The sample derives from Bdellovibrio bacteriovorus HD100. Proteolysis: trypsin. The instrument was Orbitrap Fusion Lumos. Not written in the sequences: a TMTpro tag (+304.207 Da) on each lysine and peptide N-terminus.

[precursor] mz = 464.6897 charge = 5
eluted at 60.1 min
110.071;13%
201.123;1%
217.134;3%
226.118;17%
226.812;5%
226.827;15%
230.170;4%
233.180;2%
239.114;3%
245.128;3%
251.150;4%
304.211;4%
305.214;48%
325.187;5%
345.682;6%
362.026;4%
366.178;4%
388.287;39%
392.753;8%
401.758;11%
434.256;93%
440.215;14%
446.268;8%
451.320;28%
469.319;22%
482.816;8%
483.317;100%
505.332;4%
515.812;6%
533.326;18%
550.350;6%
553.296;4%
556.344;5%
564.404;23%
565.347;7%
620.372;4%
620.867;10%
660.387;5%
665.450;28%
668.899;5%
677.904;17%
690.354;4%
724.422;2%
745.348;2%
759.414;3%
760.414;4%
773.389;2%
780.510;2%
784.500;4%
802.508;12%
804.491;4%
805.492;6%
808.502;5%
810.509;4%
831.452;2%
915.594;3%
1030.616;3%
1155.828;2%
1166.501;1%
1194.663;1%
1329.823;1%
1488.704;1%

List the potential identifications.
EVKPQVDIHTLK
Assignment confidence: 99%
Competing matches: nothing close

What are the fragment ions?
110.07 immonium H, 226.12 internal-PQ, 239.11 internal-HT, 251.15 internal-IH, 305.21 cleaved tag, 325.19 internal-PQV, 366.18 internal-DIH, 392.75 y4-H2O++, 401.76 y4++, 434.26 b1, 440.22 internal-PQVD, 451.32 y1, 483.32 b3++, 505.33 a2, 515.81 y6++, 533.33 b2, 553.30 internal-PQVDI, 556.34 y7-H2O++, 564.40 y2, 565.35 y7++, 620.37 y8-H2O++, 620.87 y8-NH3++, 665.45 y3, 668.90 y9-H2O++, 677.90 y9++, 690.35 internal-PQVDIH, 784.50 y4-H2O, 802.51 y4, 915.59 y5, 1030.62 y6